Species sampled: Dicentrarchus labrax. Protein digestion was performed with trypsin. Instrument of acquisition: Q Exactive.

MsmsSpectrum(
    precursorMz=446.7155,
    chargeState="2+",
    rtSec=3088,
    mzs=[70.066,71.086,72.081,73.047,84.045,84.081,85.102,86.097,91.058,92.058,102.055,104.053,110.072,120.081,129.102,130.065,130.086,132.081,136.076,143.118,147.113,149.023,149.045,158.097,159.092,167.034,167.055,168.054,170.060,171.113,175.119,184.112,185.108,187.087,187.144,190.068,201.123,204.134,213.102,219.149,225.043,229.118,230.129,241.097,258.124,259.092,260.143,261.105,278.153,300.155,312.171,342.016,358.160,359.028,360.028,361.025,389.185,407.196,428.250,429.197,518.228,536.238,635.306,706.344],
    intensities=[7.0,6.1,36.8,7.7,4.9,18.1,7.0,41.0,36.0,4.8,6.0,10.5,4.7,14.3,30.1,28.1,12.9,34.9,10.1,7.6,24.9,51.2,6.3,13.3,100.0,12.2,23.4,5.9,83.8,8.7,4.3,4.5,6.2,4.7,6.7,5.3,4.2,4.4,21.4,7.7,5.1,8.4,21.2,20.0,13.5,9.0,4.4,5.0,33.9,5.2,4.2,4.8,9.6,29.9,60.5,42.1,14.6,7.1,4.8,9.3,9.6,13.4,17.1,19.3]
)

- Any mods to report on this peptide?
  Modifications to report: none.

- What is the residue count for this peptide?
  The peptide is 7 residues long.

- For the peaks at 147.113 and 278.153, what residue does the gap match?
  Spacing 131.040 -> methionine (M), residue mass 131.040.

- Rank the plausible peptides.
  WAVEEMK (0.99)

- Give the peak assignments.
  imm(V) at 72.08, imm(E-H2O) at 84.05, imm(K-NH3) at 84.08, imm(E) at 102.06, imm(M) at 104.05, y1-H2O at 129.10, y1-NH3 at 130.09, y1 at 147.11, imm(W) at 159.09, a2 at 230.13, b2 at 258.12, y2-H2O at 260.14, y2 at 278.15, int. AVE at 300.16, int. VEE at 358.16, y3-H2O at 389.19, y3 at 407.20, int. AVEE at 429.20, y4-H2O at 518.23, y4 at 536.24, y5 at 635.31, y6 at 706.34